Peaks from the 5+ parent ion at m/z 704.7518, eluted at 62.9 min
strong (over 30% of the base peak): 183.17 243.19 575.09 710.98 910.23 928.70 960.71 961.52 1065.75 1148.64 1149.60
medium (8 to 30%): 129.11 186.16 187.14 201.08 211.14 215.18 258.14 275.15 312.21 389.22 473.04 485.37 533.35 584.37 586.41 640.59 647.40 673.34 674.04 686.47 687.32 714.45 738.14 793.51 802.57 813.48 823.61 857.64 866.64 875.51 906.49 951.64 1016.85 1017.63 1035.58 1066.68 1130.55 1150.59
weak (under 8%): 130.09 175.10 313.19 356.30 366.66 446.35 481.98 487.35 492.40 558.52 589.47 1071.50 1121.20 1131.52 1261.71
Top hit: LEIKYIDSADLEPITSQEEPVRYHEAW(diox)QK, 80% / another sequence or form, 20%
Peak annotations:
129.11 → y1-18
215.18 → a2
243.19 → b2
258.14 → y2-17
275.15 → y2
356.30 → b3
481.98 → b8^2
575.09 → b10^2
647.40 → b5
673.34 → y10^2
710.98 → y17^3
738.14 → y11^2
802.57 → y12^2
813.48 → y6-17
857.64 → b7-18 or y13-18^2
866.64 → y13^2
875.51 → b7
910.23 → y14^2
951.64 → y15-18^2
960.71 → y15^2
1065.75 → y17^2
1121.20 → y18-18^2
1148.64 → b10
1261.71 → b11

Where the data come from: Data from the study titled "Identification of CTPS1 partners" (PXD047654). Taxonomy: Homo sapiens. Experimental condition: strain: HEK293T; material: cells; extract: GFP-Trap immunoprecipitate, on-bead tryptic digest. The digest was prepared with trypsin. Measured on Orbitrap Fusion (HCD). Low-resolution MS/MS; allow 0.5 m/z on fragment masses.